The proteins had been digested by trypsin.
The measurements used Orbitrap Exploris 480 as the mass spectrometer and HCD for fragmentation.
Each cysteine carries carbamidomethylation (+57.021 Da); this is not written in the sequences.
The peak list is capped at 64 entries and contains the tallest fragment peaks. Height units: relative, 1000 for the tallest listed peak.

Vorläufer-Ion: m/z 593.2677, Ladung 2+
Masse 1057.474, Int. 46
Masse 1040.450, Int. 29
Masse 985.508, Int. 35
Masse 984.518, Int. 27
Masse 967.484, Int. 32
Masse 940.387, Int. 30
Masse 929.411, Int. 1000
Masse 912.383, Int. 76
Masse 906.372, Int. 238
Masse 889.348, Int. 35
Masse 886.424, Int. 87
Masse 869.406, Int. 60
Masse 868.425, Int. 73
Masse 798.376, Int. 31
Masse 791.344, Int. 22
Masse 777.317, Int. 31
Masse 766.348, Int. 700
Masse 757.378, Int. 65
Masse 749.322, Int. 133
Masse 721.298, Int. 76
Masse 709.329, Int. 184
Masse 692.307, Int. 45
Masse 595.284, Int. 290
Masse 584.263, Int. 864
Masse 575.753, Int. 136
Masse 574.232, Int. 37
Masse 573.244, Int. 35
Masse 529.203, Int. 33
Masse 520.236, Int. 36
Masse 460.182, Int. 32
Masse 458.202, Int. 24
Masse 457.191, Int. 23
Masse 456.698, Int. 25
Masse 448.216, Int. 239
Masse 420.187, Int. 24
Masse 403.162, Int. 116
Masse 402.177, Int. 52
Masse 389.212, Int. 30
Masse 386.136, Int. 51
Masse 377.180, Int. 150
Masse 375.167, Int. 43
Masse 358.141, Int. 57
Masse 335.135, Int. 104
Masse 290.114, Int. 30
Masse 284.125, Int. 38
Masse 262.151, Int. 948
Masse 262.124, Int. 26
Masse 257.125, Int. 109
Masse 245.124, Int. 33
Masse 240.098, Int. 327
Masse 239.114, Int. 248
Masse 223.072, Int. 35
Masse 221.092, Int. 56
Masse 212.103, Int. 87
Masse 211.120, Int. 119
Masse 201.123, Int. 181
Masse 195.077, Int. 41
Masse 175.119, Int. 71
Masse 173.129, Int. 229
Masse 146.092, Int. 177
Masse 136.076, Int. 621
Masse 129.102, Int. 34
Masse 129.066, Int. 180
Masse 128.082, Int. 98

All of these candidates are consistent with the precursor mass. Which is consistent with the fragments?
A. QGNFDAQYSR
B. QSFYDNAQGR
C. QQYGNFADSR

C - QQYGNFADSR. Number of matched b and y ions: 3 for A, 2 for B and 11 for C.

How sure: 99%
Peak identities: 929.411 y(8)+ | 262.151 y(2)+ | 584.263 precursor-H2O++ | 766.348 y(7)+ | 136.076 imm(Y) | 240.098 b(2)-NH3+ | 595.284 y(5)+ | 239.114 b(2)-H2O+ | 448.216 y(4)+ | 906.372 b(8)-H2O+ | 709.329 y(6)+ | 377.180 y(3)+ | 749.322 y(7)-NH3+ | 403.162 b(3)-NH3+ | 257.125 b(2)+ | 335.135 int(YGN) | 721.298 b(6)-NH3+ | 912.383 y(8)-NH3+ | 175.119 y(1)+ | 221.092 int(YG) | 402.177 b(3)-H2O+ | 1057.474 y(9)+ | 692.307 y(6)-NH3+ | 375.167 y(7)-NH3++ | 574.232 b(5)-NH3+ | 520.236 y(9)-H2O++ | 573.244 b(5)-H2O+ | 245.124 y(2)-NH3+ | 460.182 b(4)-NH3+ | 1040.450 y(9)-NH3+ | 456.698 y(8)-NH3++ | 420.187 b(3)+ | 791.344 b(7)-H2O+